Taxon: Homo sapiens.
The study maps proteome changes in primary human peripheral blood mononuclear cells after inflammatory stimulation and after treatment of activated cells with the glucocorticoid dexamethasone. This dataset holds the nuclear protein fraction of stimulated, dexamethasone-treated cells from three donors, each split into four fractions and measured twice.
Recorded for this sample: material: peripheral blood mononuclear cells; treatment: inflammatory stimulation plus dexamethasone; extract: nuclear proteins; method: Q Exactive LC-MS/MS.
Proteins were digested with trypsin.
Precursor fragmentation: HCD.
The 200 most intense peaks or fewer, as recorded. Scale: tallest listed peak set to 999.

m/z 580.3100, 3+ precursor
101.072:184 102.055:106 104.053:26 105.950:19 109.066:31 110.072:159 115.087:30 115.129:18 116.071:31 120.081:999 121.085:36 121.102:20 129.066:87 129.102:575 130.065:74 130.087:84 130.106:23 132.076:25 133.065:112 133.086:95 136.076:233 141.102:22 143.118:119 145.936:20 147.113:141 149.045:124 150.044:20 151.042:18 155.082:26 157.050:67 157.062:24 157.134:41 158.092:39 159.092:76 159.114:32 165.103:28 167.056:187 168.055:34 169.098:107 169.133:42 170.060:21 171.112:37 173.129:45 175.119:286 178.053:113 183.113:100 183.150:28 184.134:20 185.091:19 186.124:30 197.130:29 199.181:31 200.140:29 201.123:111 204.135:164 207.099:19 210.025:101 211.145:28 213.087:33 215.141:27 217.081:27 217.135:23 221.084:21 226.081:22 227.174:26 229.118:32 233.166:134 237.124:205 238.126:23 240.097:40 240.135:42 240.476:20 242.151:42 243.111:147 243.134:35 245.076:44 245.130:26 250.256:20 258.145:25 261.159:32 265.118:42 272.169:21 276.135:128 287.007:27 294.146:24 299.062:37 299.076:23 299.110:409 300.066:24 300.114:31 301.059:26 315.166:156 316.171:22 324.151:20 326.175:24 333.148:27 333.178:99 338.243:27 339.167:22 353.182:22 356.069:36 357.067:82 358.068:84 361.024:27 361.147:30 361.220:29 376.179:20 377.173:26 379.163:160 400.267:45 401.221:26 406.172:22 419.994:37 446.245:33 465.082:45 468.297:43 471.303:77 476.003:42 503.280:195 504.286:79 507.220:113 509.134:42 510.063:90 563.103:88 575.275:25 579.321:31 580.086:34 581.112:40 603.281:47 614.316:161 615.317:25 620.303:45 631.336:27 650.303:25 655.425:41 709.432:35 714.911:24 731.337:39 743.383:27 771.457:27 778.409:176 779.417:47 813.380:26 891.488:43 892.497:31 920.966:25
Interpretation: TYNQLQVIFQGIEGK as its M+1 isotope
Reliability: 0.85
Modifications: none
Elemental formula: C79H124N20O24
Backbone bonds with an ion: 11 of 14
Stretches of unproven order: T1-Y2, Q6-V7, G11-I12
What each peak is: 120.081: imm(F) | 129.102: y1-H2O | 136.076: imm(Y) | 237.124: a2 | 503.280: y5 | 101.072: imm(Q) | 778.409: y7 | 204.135: y2 | 614.316: y6-NH3 | 379.163: b3 | 315.166: y3-H2O | 147.113: y1 | 507.220: b4 | 102.055: imm(E) | 333.178: y3 | 130.087: y1-NH3 | 504.286: y5 isotope | 779.417: y7 isotope | 603.281: b5-NH3 | 620.303: b5 | 891.488: y8 | 265.118: b2 | 731.337: b6-NH3 | 121.085: imm(F) isotope | 446.245: y8 2+ | 892.497: y8 isotope | 186.124: y2-H2O | 361.147: b3-H2O | 631.336: y6 | 615.317: y6-NH3 isotope | 238.126: a2 isotope | 130.106: y1-H2O isotope | 316.171: y3-H2O isotope | 406.172: internal YNQ